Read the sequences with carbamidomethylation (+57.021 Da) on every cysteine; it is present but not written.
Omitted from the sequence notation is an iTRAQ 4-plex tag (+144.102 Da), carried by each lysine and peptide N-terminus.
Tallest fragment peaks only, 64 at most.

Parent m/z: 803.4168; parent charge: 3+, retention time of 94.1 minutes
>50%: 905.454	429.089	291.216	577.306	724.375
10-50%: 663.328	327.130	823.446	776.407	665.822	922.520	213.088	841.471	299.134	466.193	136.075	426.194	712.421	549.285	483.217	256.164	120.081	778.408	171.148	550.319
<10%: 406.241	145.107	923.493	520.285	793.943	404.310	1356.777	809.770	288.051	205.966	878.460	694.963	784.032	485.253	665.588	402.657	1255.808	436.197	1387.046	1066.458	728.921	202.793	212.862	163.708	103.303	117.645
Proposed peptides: {"GM[Oxidation]SLNLEPDNVGVVVFGNDK": "firm, 99%"}
Elemental formula: C99[13C]6H170N26[15N]2O34S
Monoisotopic mass: 2407.2297 Da
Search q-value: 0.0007
From protein: ATP synthase F(1) complex subunit alpha, mitochondrial (ATP5F1A, P25705)
Residues: 104-123
Organism: Homo sapiens
Neutral mass: 2407.229 Da
Order not shown by the fragments: G1-S3, P8-V13
Peaks accounted for: 905.454 is b7, 291.216 is y1, 577.306 is y4, 724.375 is y5, 663.328 is b5, 327.130 is int. PDN, 823.446 is y6, 776.407 is b6, 922.520 is y7, 213.088 is int. PD, 426.194 is int. PDNV, 712.421 is b6-CH4SO, 549.285 is b4, 483.217 is int. PDNVG, 256.164 is int. VGV, 120.081 is imm. F, 406.241 is y2, 145.107 is cleaved tag, 520.285 is y3, 436.197 is b3

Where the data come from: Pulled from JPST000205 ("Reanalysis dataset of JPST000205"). The sample analysed here came from Homo sapiens. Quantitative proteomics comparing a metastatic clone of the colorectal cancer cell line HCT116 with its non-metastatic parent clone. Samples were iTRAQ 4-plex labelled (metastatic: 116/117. iTRAQ 4-plex labelled peptides from HCT116 clones, SCX fractionation, reversed-phase LC-MS/MS on LTQ Orbitrap Velos with HCD (and CID) fragmentation. The sample was digested using trypsin. Instrument used: LTQ Orbitrap Velos.